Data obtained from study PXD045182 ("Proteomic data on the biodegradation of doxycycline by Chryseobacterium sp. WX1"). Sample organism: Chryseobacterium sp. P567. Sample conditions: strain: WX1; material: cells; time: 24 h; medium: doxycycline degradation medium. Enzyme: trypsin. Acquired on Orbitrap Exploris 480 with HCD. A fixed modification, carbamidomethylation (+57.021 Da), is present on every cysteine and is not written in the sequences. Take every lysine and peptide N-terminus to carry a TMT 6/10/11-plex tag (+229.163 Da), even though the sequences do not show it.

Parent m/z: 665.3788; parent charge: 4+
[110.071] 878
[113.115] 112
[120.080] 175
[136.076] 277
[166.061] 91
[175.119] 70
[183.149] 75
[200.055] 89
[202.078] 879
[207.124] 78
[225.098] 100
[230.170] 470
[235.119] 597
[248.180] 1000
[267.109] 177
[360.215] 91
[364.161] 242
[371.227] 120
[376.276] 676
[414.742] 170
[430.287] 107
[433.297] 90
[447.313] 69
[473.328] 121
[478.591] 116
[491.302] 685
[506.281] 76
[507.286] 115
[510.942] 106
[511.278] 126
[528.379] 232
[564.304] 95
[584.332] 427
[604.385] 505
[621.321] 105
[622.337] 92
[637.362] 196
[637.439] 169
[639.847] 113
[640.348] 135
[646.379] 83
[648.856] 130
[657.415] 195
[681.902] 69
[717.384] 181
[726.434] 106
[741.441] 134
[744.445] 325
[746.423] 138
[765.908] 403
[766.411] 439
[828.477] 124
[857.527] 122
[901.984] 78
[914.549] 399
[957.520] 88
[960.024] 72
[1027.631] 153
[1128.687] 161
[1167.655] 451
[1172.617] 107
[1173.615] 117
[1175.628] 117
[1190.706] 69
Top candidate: ISVQSIGLTPHEPLESHIDK (confidence 99%)
Mods: only the fixed ones; Error: +2.5 ppm; Intensity explained: 66%; Backbone bonds with an ion: 16 of 19; Measured neutral mass: 2657.486 Da; Order not fixed by the main ion series: I1-S2, V3-Q4, P13-L14
What each peak is:
[110.071] 878 Imm-H
[113.115] 112 unassigned
[120.080] 175 unassigned
[136.076] 277 unassigned
[166.061] 91 unassigned
[175.119] 70 unassigned
[183.149] 75 unassigned
[200.055] 89 unassigned
[202.078] 879 unassigned
[207.124] 78 PH-CO internal
[225.098] 100 SH internal
[230.170] 470 cleaved tag
[235.119] 597 PH internal
[248.180] 1000 unassigned
[267.109] 177 HE internal
[360.215] 91 unassigned
[364.161] 242 PHE internal
[371.227] 120 y(4)(2+)
[376.276] 676 y(1)
[414.742] 170 y(5)(2+)
[430.287] 107 b(2)
[433.297] 90 unassigned
[447.313] 69 unassigned
[473.328] 121 unassigned
[478.591] 116 y(10)(3+)
[491.302] 685 y(2)
[506.281] 76 unassigned
[507.286] 115 unassigned
[510.942] 106 y(11)(3+)
[511.278] 126 y(11)(3+) M+1
[528.379] 232 unassigned
[564.304] 95 unassigned
[584.332] 427 y(8)(2+)
[604.385] 505 y(3)
[621.321] 105 unassigned
[622.337] 92 unassigned
[637.362] 196 unassigned
[637.439] 169 unassigned
[639.847] 113 y(9)-H2O(2+)
[640.348] 135 y(9)-H2O(2+) M+1
[646.379] 83 unassigned
[648.856] 130 y(9)(2+)
[657.415] 195 b(4)
[681.902] 69 b(11)(2+)
[717.384] 181 y(10)(2+)
[726.434] 106 b(5)-H2O
[741.441] 134 y(4)
[744.445] 325 b(5)
[746.423] 138 b(12)(2+)
[765.908] 403 y(11)(2+)
[766.411] 439 y(11)(2+) M+1
[828.477] 124 y(5)
[857.527] 122 b(6)
[901.984] 78 unassigned
[914.549] 399 b(7)
[957.520] 88 y(6)
[960.024] 72 unassigned
[1027.631] 153 b(8)
[1128.687] 161 b(9)
[1167.655] 451 y(8)
[1172.617] 107 unassigned
[1173.615] 117 unassigned
[1175.628] 117 unassigned
[1190.706] 69 unassigned